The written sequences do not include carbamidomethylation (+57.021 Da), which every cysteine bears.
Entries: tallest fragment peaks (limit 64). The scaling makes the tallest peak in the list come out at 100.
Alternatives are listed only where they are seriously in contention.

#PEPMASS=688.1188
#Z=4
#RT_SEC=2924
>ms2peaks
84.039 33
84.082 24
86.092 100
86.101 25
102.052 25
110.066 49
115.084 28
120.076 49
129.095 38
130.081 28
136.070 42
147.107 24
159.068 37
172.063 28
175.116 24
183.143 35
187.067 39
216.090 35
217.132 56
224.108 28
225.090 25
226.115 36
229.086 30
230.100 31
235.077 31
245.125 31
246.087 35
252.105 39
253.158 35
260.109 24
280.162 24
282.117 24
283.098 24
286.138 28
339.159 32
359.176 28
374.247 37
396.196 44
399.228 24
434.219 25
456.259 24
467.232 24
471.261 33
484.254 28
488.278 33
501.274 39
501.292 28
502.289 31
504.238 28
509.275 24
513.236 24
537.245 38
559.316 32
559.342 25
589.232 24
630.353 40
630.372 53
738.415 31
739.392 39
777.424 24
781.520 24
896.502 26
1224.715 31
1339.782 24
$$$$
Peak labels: y5 (488.278), y6 (559.316), y6^2 (280.162), y7 (630.353), y8 (777.424), b2 (187.067), y5-17 (471.261), immonium K-17 (84.082), immonium E (102.052)
Proposed sequence: DAINHSLNTDILRPVSEPFAANGGLK, low, 60%

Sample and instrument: Experimental condition: organism: Helicobacter pylori. The peptides result from digestion with trypsin.